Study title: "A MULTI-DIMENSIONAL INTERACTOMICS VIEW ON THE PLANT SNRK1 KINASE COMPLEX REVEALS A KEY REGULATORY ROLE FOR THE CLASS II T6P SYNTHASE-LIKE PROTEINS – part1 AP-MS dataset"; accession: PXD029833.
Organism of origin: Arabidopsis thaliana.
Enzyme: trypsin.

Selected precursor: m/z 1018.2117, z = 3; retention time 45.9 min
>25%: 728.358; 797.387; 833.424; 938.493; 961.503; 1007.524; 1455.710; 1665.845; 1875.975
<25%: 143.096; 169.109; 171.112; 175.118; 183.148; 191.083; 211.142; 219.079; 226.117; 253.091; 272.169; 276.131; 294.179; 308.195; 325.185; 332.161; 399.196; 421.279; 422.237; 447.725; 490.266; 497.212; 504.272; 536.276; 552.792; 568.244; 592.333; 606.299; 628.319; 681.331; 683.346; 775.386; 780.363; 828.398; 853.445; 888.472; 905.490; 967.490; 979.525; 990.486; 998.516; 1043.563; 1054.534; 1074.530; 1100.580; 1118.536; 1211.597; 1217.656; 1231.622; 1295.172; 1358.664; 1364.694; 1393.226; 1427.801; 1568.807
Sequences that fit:
* VAPPVQNFNPIPIPLPFHDAIFPQMPR 99%
Mods: none | Elemental formula: C146H218N36O34S | Calculated mass: 3051.6157 Da | Error: -0.8 ppm | Matched intensity: 76% | Backbone bonds with an ion: 18 of 26 | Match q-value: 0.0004
Peak identities: {"b(2)": 171.112, "y(1)": 175.118, "internal-PI-CO": 183.148, "internal-PI": 211.142, "internal-PQ": 226.117, "internal-HD": 253.091, "y(2)": 272.169, "internal-PPV": 294.179, "internal-PIP": 308.195, "internal-PVQ": 325.185, "internal-PIPI": 421.279, "internal-PPVQ": 422.237, "internal-PFHD": 497.212, "internal-PPVQN": 536.276, "internal-PFHDA": 568.244, "b(6)": 592.333, "y(10)²⁺": 606.299, "y(5)": 628.319, "internal-PFHDAI": 681.331, "internal-PPVQNF": 683.346, "y(12)²⁺": 728.358, "y(6)": 775.386, "y(14)²⁺": 833.424, "b(8)": 853.445, "y(7)": 888.472, "y(16)²⁺": 938.493, "y(25)³⁺": 961.503, "b(9)": 967.490, "y(18)²⁺": 1043.563, "y(9)": 1074.530, "y(19)²⁺": 1100.580, "y(10)": 1211.597, "y(22)²⁺": 1295.172, "y(11)": 1358.664, "y(24)²⁺": 1393.226, "y(12)": 1455.710, "y(13)": 1568.807, "y(14)": 1665.845, "y(16)": 1875.975}